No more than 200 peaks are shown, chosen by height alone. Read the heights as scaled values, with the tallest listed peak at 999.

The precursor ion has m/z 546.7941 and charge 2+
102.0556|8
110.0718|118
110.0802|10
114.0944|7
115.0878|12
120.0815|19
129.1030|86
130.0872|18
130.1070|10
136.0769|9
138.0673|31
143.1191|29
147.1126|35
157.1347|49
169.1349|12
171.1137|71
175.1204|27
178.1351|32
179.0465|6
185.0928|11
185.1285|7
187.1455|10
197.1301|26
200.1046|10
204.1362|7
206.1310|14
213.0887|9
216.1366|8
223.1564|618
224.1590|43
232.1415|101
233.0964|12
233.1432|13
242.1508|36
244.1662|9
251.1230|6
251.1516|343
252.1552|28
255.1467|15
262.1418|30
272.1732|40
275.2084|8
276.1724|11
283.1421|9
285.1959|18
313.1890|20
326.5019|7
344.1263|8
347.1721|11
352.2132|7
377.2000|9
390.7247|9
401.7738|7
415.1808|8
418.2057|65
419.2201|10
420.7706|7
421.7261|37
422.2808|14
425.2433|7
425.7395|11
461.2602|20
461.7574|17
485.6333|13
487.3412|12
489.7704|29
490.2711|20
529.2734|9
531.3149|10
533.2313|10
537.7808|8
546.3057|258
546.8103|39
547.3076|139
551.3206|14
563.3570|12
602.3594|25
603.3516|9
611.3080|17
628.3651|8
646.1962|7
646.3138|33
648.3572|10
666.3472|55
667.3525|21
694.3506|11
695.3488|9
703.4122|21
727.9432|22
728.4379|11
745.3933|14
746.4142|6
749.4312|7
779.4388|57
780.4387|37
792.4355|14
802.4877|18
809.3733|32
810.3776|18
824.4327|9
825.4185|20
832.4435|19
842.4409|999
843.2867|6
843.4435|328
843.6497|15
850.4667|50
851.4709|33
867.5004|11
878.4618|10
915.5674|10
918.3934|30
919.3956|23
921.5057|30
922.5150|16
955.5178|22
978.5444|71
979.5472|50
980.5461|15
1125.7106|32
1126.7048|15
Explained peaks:
175.12 → y1 +R
232.14 → y2 +G
347.17 → y3 +D
418.21 → y4 +A
533.23 → y5 +D
646.31 → y6 +L
745.39 → y7 +V
842.44 → y8 +P
421.73 → y8++
955.52 → y9 +I
251.15 → b2 +HI
746.41 → b7
824.43 → y8-H2O
825.42 → y8-NH3
223.16 → a2
537.78 → precursor-H2O++
169.13 → internal PV-CO
197.13 → internal PV
425.24 → internal PVLD
611.31 → internal PVLDAD
110.07 → Imm-H
224.16 → a2 isotope
233.14 → y2 isotope
252.16 → b2 isotope
843.44 → y8 isotope
Proposed sequence: HIPVLDADGR 0.99
PTMs: none; Molecular formula: C47H77N15O15; Error: +1.2 ppm; Bond coverage: 9 of 9; Protein: CBS domain-containing protein (C3Y92_00650, A0A4P6HH76); Precursor neutral mass: 1091.574 Da; Order not fixed by the main ion series: none

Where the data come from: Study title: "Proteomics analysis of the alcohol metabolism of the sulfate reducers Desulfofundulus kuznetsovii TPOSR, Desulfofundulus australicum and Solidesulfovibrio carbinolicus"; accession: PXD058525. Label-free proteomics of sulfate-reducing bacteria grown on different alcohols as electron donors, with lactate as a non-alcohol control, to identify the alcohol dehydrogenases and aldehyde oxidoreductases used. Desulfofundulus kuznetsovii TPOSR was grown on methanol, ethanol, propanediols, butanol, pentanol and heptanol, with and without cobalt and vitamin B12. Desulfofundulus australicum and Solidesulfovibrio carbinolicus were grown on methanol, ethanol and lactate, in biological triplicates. Sample conditions: material: cells; genotype: wild type; treatment: electron donor: methanol; dose: 20 mM; medium: sulfate basal medium with cobalt and vitamin B12; time: mid-exponential phase. The peptides result from digestion with trypsin. Fragmentation was carried out by HCD, with Orbitrap Exploris 480 as the instrument.